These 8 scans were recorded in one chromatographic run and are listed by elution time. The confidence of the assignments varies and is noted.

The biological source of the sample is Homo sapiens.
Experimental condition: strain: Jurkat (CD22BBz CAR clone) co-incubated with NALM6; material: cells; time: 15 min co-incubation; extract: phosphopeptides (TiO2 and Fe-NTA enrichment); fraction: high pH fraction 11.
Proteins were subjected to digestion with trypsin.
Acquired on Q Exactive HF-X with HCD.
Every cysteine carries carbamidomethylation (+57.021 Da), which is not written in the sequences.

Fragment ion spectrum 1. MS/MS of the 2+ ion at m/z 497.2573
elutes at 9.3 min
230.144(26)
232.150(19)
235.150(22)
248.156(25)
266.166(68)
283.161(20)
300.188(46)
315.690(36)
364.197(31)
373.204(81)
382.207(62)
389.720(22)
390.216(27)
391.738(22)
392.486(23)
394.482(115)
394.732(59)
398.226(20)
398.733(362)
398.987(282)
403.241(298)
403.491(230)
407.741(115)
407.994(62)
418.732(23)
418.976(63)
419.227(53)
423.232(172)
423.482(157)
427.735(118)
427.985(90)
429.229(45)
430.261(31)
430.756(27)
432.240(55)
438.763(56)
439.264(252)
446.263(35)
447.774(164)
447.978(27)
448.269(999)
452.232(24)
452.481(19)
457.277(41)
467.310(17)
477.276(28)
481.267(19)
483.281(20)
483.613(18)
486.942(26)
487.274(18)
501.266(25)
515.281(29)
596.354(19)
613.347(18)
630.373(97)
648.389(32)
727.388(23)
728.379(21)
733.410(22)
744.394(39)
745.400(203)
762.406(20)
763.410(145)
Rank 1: R(+6.02)HES(+79.97)K(+4.03)DK(+4.03)
Confidence: confident
Protein's organism: Homo sapiens
Fragment assignments: 448.269 [parent-H3PO4(2+)], 745.400 [b6-H3PO4], 630.373 [b5-H3PO4], 373.204 [b6-H3PO4(2+)], 266.166 [y2], 300.188 [b2], 429.229 [b3], 315.690 [b5-H3PO4(2+)], 248.156 [y2-H2O], 733.410 [y6-H3PO4], 283.161 [b2-NH3], 596.354 [y5-H3PO4], 467.310 [y4-H3PO4]

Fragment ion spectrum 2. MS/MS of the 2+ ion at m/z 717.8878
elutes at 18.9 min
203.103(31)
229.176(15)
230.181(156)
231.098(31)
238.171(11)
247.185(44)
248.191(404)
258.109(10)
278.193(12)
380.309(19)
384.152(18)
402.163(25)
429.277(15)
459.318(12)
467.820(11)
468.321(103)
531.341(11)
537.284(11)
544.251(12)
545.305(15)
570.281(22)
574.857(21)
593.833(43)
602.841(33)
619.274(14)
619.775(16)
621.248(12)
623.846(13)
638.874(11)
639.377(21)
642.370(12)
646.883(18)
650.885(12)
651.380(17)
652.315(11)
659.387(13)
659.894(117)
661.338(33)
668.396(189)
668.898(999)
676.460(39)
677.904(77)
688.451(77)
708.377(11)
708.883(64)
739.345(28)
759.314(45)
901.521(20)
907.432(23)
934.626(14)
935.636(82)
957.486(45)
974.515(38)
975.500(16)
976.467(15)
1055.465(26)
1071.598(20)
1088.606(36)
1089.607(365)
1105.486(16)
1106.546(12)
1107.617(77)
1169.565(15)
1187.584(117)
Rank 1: STSGS(+79.97)PR(+6.02)PAGAK(+4.03)PK(+4.03)
Confidence: fairly confident
Protein's organism: Homo sapiens
Fragment assignments: 668.898 [parent-H3PO4(2+)], 248.191 [y2], 1089.607 [b12-H3PO4], 230.181 [y2-H2O], 1187.584 [b12], 468.321 [y9(2+)], 935.636 [y9], 708.883 [parent-H2O(2+)], 759.314 [b7], 957.486 [b11-H3PO4], 593.833 [b13-H3PO4(2+)], 676.460 [y7], 661.338 [b7-H3PO4], 1055.465 [b11], 402.163 [b5-H3PO4], 574.857 [y12-H3PO4(2+)], 380.309 [y3], 545.305 [b12-H3PO4(2+)], 429.277 [int. PAGAK(+4.03)], 1169.565 [b12-H2O], 623.846 [y12(2+)], 531.341 [y11-H3PO4(2+)], 258.109 [b3-H2O]

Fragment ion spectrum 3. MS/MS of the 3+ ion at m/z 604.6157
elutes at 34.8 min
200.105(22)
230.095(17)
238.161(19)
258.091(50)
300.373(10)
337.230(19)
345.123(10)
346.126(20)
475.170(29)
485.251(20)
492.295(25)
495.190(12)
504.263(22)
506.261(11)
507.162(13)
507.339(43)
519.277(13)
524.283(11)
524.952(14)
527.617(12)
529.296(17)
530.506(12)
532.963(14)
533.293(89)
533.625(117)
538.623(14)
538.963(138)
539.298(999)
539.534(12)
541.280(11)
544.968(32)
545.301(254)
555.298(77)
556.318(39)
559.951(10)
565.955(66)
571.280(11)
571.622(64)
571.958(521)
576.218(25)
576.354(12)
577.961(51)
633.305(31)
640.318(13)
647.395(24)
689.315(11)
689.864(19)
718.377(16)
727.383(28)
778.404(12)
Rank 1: R(+6.02)GTGGS(+79.97)ESSR(+6.02)AS(+79.97)GLVGR(+6.02)
Confidence: leaning
Not ruled out: R(+6.02)GT(+79.97)GGSESSR(+6.02)AS(+79.97)GLVGR(+6.02) (doubtful)
Positional isomers that this scan does not fully resolve.
Protein's organism: Homo sapiens
Fragment assignments (top candidate): 571.958 [parent-H3PO4(3+)], 507.339 [y5], 633.305 [b7-H3PO4], 492.295 [y10-H3PO4(2+)], 647.395 [y7-H3PO4], 504.263 [b6-H3PO4], 485.251 [b10-H3PO4(2+)], 238.161 [y2], 337.230 [y3], 640.318 [y12-H3PO4(2+)], 576.354 [y6-H3PO4], 541.280 [y10(2+)], 689.315 [y12(2+)]

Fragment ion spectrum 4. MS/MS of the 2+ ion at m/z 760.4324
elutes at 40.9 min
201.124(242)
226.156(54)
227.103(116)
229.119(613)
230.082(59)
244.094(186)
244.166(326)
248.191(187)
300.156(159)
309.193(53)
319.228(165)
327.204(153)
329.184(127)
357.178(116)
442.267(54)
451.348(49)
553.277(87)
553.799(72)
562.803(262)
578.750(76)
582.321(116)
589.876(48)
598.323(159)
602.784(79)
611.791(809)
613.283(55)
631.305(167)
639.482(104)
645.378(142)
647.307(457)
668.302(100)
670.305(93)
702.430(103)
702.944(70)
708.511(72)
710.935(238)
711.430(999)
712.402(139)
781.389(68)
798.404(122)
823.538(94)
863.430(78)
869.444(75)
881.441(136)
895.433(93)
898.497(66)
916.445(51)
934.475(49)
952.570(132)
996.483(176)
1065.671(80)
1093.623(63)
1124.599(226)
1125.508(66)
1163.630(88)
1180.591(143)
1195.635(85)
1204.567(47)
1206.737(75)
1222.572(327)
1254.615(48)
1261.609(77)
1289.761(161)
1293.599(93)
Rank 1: K(+4.03)T(+79.97)LDAEVVEK(+4.03)PAK(+4.03)
Confidence: tentative
Fragment assignments: 711.430 [parent-H3PO4(2+)], 319.228 [y3], 1289.761 [y12-H3PO4], 645.378 [y12-H3PO4(2+)], 1206.737 [y11], 1093.623 [y10], 613.283 [b5], 451.348 [y4]

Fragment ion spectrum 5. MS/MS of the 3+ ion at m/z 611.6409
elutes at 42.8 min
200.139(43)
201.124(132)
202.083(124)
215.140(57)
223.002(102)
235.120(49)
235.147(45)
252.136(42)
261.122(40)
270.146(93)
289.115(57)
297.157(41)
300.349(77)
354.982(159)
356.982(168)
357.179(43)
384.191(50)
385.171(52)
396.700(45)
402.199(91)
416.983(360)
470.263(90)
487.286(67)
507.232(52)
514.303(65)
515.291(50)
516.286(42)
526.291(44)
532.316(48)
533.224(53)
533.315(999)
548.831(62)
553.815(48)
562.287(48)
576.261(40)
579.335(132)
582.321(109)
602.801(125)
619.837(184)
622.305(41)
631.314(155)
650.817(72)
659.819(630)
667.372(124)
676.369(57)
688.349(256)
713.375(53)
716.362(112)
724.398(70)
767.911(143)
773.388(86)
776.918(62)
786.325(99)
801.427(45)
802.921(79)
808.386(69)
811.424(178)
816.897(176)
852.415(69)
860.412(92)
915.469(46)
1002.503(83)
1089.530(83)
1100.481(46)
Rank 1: LSSNLGGPGSSR(+6.02)T(+79.97)PPTGR(+6.02)
Confidence: tentative
Not ruled out: LSSNLGGPGSS(+79.97)R(+6.02)TPPTGR(+6.02) (doubtful); LSSNLGGPGS(+79.97)SR(+6.02)TPPTGR(+6.02) (doubtful)
Positional isomers that this scan does not fully resolve.
Protein's organism: Homo sapiens
Fragment assignments (top candidate): 533.315 [y5], 659.819 [y13(2+)], 811.424 [y17-H3PO4(2+)], 816.897 [y16(2+)], 631.314 [y12(2+)], 767.911 [y16-H3PO4(2+)], 201.124 [b2], 602.801 [y11(2+)], 667.372 [y14-H3PO4(2+)], 202.083 [int. SN], 716.362 [y14(2+)], 582.321 [y12-H3PO4(2+)], 270.146 [b3-H2O], 860.412 [y17(2+)], 402.199 [b4], 773.388 [y15(2+)], 1089.530 [y10-H2O], 650.817 [y13-H2O(2+)], 724.398 [y15-H3PO4(2+)], 808.386 [y16-NH3(2+)], 852.415 [b10-H2O], 487.286 [a5], 289.115 [int. SSN], 385.171 [b4-NH3], 384.191 [b4-H2O], 515.291 [b5], 553.815 [y11-H3PO4(2+)], 516.286 [y5-NH3], 622.305 [y12-H2O(2+)]

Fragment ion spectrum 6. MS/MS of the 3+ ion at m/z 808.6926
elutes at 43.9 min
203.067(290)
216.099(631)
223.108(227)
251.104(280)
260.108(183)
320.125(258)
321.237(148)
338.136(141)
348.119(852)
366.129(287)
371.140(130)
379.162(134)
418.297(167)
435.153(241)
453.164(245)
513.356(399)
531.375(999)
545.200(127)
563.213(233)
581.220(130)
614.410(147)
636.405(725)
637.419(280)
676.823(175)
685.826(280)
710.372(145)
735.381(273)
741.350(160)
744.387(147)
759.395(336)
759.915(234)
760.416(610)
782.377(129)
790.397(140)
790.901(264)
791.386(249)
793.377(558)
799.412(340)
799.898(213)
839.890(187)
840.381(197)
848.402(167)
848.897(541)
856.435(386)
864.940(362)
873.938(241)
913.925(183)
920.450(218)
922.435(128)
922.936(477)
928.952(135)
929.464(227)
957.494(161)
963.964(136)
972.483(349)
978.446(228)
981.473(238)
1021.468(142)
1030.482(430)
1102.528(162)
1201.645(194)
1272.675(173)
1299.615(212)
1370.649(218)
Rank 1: DSYSQM(+15.99)QS(+79.97)QAGGNNTGSTPLRK as its M+1 isotope
Confidence: tentative
Not ruled out: DSYSQM(+15.99)QSQAGGNNTGS(+79.97)TPLRK as its M+1 isotope (doubtful); DSYSQM(+15.99)QSQAGGNNT(+79.97)GSTPLRK as its M+1 isotope (doubtful); DSYSQM(+15.99)QSQAGGNNTGST(+79.97)PLRK as its M+1 isotope (doubtful)
Positional isomers that this scan does not fully resolve.
Protein's organism: Homo sapiens
Fragment assignments (top candidate): 348.119 [b3-H2O], 848.897 [y16(2+) M+1], 513.356 [y4], 799.412 [y16-H3PO4(2+)], 203.067 [b2], 366.129 [b3], 735.381 [y15-H3PO4(2+)], 453.164 [b4], 435.153 [b4-H2O], 563.213 [b5-H2O], 1201.645 [y12], 839.890 [y16-NH3(2+)], 1272.675 [y13], 848.402 [y16(2+)], 614.410 [y5], 338.136 [a3], 379.162 [int. YSQ], 581.220 [b5]

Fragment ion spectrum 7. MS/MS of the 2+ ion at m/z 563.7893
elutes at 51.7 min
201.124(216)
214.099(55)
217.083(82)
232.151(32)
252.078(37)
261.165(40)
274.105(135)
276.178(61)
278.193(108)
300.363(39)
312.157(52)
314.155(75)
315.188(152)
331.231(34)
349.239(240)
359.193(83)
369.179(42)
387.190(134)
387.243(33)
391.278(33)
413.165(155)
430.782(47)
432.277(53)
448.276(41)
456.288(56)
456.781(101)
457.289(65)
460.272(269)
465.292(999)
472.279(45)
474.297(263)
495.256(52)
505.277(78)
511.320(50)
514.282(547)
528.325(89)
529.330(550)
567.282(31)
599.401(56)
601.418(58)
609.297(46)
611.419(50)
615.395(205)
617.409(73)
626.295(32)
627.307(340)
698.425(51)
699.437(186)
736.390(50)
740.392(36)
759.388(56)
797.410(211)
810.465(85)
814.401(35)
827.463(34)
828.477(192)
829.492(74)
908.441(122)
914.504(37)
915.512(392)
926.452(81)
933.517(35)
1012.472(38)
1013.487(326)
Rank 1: ISEGLPT(+79.97)PTK(+4.03)
Confidence: confident
Protein's organism: Homo sapiens
Fragment assignments: 529.330 [y5-H3PO4], 915.512 [y9-H3PO4], 627.307 [y5], 1013.487 [y9], 349.239 [y3], 201.124 [b2], 797.410 [y7], 828.477 [y8-H3PO4], 699.437 [y7-H3PO4], 274.105 [int. SEG], 387.190 [b4], 908.441 [y8-H2O], 359.193 [a4], 217.083 [int. SE], 926.452 [y8], 314.155 [y5(2+)], 432.277 [y4-H3PO4], 312.157 [b3-H2O], 609.297 [y5-H2O], 369.179 [b4-H2O], 740.392 [y6], 331.231 [y3-H2O]

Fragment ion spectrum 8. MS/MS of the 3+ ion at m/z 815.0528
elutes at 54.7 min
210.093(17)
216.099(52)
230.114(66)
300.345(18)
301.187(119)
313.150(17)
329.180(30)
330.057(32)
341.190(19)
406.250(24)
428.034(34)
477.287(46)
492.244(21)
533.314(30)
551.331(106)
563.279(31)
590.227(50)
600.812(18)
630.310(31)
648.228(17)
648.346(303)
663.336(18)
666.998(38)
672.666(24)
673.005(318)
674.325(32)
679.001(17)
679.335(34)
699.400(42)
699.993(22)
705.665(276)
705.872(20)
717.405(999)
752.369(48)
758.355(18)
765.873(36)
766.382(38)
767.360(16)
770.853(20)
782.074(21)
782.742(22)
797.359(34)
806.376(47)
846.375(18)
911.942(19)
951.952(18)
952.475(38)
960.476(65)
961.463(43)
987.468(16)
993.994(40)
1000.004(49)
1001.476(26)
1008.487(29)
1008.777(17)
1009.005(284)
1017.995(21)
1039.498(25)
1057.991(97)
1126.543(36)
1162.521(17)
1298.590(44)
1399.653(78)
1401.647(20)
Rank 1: ASGLPPTESNCEVPR(+6.02)PS(+79.97)TAPQR(+6.02)
Confidence: tentative
Not ruled out: ASGLPPTESNCEVPR(+6.02)PST(+79.97)APQR(+6.02) (doubtful); ASGLPPTES(+79.97)NCEVPR(+6.02)PSTAPQR(+6.02) (doubtful)
Positional isomers that this scan does not fully resolve.
Protein's organism: Homo sapiens
Fragment assignments (top candidate): 1009.005 [y18-H3PO4(2+)], 301.187 [a4], 1057.991 [y18(2+)], 960.476 [y17-H3PO4(2+)], 216.099 [b3], 477.287 [y4], 329.180 [b4], 406.250 [y3], 911.942 [y16-H3PO4(2+)], 600.812 [y10(2+)], 987.468 [y8-NH3]